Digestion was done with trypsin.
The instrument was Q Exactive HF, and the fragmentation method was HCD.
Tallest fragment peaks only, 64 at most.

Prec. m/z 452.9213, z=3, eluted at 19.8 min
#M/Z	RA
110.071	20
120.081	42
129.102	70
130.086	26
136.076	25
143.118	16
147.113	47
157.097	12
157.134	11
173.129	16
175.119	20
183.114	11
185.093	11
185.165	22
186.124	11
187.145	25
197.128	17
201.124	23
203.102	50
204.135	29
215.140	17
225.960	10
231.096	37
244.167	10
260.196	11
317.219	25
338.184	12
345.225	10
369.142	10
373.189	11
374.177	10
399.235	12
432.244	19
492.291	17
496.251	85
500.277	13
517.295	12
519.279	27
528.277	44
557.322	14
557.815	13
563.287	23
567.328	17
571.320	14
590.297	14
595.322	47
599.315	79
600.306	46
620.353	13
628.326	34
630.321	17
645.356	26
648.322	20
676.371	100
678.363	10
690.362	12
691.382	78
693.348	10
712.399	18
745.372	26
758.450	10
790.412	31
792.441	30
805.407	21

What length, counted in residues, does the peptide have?
Length: 11 residues.

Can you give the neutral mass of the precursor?
1355.742 Da = 3 × (m/z − 1.00728).

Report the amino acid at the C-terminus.
Lysine, written K.

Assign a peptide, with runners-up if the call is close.
RLEEALQQEIK (high, 99%)

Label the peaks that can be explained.
147.113 = y1, 260.196 = y2, 517.295 = y4, 645.356 = y5, 399.235 = b3, 528.277 = b4, 599.315 = b5, 712.399 = b6, 129.102 = y1-H2O, 130.086 = y1-NH3, 628.326 = y5-NH3, 571.320 = a5
Likely co-fragmented peptide: EDLRVPESDIGK, charge 3, m/z 453.23; its peaks: 204.135 = y2, 317.219 = y3, 432.244 = y4, 519.279 = y5, 648.322 = y6, 745.372 = y7